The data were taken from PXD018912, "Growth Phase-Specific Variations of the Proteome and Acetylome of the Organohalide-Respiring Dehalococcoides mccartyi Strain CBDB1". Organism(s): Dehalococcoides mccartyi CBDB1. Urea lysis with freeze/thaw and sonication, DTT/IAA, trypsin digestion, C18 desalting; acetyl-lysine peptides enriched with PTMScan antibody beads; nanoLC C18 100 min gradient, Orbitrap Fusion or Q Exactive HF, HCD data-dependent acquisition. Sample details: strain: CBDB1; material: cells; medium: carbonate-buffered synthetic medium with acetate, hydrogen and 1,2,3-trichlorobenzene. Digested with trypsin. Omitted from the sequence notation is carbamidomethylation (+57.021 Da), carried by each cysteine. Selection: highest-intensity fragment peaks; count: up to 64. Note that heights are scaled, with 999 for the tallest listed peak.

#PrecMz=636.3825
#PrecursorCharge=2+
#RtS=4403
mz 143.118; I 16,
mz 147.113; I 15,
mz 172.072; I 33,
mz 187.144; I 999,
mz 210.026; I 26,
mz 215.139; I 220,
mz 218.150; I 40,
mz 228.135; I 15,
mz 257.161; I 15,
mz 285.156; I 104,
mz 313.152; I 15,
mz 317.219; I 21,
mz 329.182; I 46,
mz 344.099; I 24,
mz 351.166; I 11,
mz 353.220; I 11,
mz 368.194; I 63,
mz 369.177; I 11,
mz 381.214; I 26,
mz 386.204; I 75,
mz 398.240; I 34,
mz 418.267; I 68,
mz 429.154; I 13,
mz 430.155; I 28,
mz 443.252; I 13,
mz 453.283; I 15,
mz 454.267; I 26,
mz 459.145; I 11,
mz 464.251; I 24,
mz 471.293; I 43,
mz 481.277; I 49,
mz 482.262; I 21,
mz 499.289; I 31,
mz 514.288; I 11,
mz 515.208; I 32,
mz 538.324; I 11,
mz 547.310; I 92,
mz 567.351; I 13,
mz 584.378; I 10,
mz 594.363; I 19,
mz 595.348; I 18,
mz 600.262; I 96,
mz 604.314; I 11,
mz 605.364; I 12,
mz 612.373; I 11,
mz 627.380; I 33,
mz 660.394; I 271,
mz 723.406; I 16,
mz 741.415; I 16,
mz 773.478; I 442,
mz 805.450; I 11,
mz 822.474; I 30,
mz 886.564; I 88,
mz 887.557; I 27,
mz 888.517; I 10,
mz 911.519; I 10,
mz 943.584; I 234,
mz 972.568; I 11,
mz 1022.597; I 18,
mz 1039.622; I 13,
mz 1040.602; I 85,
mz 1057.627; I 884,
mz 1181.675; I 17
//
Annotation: y1 (147.11), internal NG (172.07), a2 (187.14), b2 (215.14), y2 (218.15), internal IN (228.14), internal ING (285.16), y3 (317.22), b3 (329.18), b4-H2O (368.19), b4-NH3 (369.18), b4 (386.20), internal INGL (398.24), y4 (418.27), internal IETV (443.25), a5 (471.29), b5-H2O (481.28), b5-NH3 (482.26), b5 (499.29), y5 (547.31), a6 (584.38), b6-H2O (594.36), b6-NH3 (595.35), b6 (612.37), prec-H2O 2+ (627.38), y6 (660.39), y7 (773.48), y8 (886.56), y9 (943.58), y10-H2O (1039.62), y10-NH3 (1040.60), y10 (1057.63)
ID: TINGLIIETVAK, 99%
Elemental formula: C57H102N14O18
Monoisotopic mass: 1270.7497 Da
Backbone bonds with an ion: 10 of 11
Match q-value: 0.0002
From protein: Elongation factor Ts (tsf, A0A916NYI1)
Residues: 139-150
Species: Dehalococcoides mccartyi
Measured neutral mass: 1270.750 Da
Order taken from the database: T1-I2